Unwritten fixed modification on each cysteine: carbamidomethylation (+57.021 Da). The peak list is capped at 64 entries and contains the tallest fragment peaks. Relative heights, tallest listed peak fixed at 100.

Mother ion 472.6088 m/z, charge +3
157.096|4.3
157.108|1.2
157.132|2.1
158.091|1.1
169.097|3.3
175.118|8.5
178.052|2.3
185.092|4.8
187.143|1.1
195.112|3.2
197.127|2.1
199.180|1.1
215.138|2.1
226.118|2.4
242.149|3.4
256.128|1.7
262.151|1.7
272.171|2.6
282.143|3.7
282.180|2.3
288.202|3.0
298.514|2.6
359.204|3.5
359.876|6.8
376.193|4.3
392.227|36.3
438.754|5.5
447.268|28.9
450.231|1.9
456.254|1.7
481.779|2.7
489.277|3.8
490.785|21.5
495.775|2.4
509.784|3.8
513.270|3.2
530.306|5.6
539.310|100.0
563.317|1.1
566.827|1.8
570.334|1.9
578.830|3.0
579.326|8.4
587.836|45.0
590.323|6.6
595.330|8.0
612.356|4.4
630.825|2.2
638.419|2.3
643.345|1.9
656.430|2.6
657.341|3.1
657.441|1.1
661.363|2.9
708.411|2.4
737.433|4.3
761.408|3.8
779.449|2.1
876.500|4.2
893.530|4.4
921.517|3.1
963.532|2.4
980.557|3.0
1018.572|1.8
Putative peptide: AGLPPSPALPRPSR
Assignment confidence: 99%
Modified residues: none | Molecular formula: C63H106N20O17 | Theoretical neutral mass: 1414.8045 Da | Precursor mass error: +0.1 ppm | Matched intensity: 79% | Bonds covered: 8 of 13 | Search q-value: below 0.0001 | Source protein: Synaptopodin (Synpo, Q8CC35) | Protein's organism: Mus musculus | Precursor neutral mass: 1414.805 Da | Order taken from the database: A1-L3, P7-L9, P10-R11
Peak identities: y1 (175.118) | y2 (262.151) | y3 (359.204) | y5 (612.356) | y8 (893.530) | y8++ (447.268) | y9 (980.557) | y9++ (490.785) | y10++ (539.310) | y11++ (587.836) | y11+++ (392.227) | b3 (242.149) | y1-H2O (157.108) | y1-NH3 (158.091) | y5-NH3 (595.330) | y6-NH3 (708.411) | y7-NH3 (779.449) | y8-NH3 (876.500) | y8-NH3++ (438.754) | y9-NH3 (963.532) | y9-H2O++ (481.779) | y10-H2O++ (530.306) | y11-H2O++ (578.830) | y11-NH3++ (579.326) | int PS-CO (157.096) | int PA (169.097) | int PS (185.092) | int PP (195.112) | int SPA (256.128) | int PPS (282.143) | int PAL (282.180) | int PPSPA (450.231) | int PPSPAL (563.317)

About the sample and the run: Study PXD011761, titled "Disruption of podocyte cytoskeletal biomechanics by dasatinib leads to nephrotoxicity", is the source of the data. Source species: Mus musculus. Sample conditions: strain: conditionally immortalized mouse podocyte line; material: differentiated podocytes (cultured cells); treatment: dasatinib; dose: 2 µM; time: 1 h treatment; extract: phosphotyrosine immunoprecipitation, in-gel trypsin digest. Cleaved with trypsin. Recorded on Q Exactive.